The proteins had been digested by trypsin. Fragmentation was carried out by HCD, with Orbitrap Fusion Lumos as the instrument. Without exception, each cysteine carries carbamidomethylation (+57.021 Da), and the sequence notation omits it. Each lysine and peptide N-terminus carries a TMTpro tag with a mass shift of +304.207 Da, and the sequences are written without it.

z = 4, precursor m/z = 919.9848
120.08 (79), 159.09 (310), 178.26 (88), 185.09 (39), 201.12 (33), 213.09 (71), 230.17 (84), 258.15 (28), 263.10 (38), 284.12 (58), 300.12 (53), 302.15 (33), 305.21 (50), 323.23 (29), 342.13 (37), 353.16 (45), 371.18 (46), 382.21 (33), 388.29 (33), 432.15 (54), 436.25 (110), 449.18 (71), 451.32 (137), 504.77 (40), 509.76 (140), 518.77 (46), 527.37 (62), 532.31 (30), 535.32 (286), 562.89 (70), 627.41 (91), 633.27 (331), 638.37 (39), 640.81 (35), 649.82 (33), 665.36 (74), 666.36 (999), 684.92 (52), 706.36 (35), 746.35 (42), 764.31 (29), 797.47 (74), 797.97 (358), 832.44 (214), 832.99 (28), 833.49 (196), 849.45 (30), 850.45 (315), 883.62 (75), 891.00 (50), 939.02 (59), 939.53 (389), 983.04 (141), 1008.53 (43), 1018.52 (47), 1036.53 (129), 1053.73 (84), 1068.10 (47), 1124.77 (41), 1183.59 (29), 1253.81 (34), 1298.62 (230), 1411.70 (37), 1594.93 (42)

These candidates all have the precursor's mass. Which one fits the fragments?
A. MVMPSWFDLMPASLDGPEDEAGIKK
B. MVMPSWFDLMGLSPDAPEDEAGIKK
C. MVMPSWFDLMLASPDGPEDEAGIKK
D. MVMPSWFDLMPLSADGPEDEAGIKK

MVMPSWFDLMGLSPDAPEDEAGIKK, candidate B.

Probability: 99%
Explained peaks: imm(F) (120.08) | imm(W) (159.09) | int(PS) (185.09) | int(LS) (201.12) | int(PD) (213.09) | int(GLS) (258.15) | int(FD) (263.10) | int(PDA) (284.12) | int(SPD) (300.12) | int(LMG) (302.15) | whole tag (305.21) | int(PED) (342.13) | b1 (436.25) | int(WFD) (449.18) | y1 (451.32) | y4++ (527.37) | y9+++ (532.31) | b2 (535.32) | y5++ (562.89) | y6++ (627.41) | int(PSWFD) (633.27) | a3 (638.37) | b3 (666.36) | y7++ (684.92) | int(PSWFDL) (746.35) | y9++ (797.97) | b5-H2O (832.44) | y10++ (833.49) | b5 (850.45) | y2 (883.62) | y11++ (891.00) | y12++ (939.53) | y13++ (983.04) | a6 (1008.53) | b6-H2O (1018.52) | b6 (1036.53) | y4 (1053.73) | y15++ (1068.10) | y5 (1124.77) | b7 (1183.59) | y6 (1253.81) | b8 (1298.62) | b9 (1411.70) | y9 (1594.93)